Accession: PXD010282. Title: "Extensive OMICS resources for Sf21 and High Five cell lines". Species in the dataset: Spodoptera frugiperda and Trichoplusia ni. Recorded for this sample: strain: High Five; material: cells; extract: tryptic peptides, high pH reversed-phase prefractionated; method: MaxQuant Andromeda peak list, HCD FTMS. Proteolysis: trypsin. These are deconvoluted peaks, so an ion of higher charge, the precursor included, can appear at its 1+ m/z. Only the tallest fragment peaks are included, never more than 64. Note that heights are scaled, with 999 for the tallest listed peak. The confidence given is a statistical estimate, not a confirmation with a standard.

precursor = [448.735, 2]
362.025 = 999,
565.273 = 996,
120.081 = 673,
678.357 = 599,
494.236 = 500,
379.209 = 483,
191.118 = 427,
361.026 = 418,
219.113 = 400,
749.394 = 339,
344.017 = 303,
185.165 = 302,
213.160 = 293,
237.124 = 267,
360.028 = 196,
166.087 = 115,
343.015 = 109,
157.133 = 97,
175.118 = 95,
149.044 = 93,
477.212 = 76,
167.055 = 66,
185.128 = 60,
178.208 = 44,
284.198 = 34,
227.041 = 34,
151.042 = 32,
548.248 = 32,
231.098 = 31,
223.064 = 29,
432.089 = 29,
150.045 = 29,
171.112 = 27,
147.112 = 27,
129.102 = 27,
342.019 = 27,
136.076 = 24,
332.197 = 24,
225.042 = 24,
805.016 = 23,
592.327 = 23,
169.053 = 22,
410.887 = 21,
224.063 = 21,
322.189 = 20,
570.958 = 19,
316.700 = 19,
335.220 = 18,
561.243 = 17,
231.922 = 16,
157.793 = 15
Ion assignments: y1 +R (175.12), y2 +F (322.19), y3 +G (379.21), y4 +N[Deamidated] (494.24), y5 +A (565.27), y6 +I (678.36), y7 +A (749.39), b2 +FA (219.11), b3 +I (332.20), y4-NH3 (477.21), y5-NH3 (548.25), a2 (191.12), internal AI-CO (157.13), internal AI (185.13), imm(F) (120.08)
Proposed peptides: {"FAIAN[Deamidated]GFR": 0.99}
Modifications: deamidation on N5; Theoretical neutral mass: 895.4552 Da; Cleavages seen: 7 of 7; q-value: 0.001; Neutral mass: 895.455 Da; Residues the ladder does not order: none